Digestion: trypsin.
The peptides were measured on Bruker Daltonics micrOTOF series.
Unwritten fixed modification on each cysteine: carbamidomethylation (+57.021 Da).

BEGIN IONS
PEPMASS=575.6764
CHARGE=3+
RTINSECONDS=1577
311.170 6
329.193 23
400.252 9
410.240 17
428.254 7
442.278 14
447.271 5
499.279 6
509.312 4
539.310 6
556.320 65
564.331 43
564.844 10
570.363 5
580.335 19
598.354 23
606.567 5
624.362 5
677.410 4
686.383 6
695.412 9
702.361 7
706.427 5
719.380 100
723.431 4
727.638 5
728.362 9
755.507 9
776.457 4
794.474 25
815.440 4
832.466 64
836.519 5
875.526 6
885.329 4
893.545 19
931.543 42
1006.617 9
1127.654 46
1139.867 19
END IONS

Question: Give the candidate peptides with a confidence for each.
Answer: AVASVGLPVVLYNIPGR
Confidence: confident, 99%

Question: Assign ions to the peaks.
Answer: 329.193 [y3], 442.278 [y4], 556.320 [y5], 719.380 [y6], 832.466 [y7], 931.543 [y8], 1127.654 [y10], 564.331 [y10^2], 428.254 [b5], 598.354 [b7], 695.412 [b8], 794.474 [b9], 893.545 [b10], 1006.617 [b11], 702.361 [y6-NH3], 815.440 [y7-NH3], 311.170 [b4-H2O], 410.240 [b5-H2O], 580.335 [b7-H2O], 776.457 [b9-H2O], 875.526 [b10-H2O], 400.252 [a5], 570.363 [a7], 686.383 [internal PVVLYN]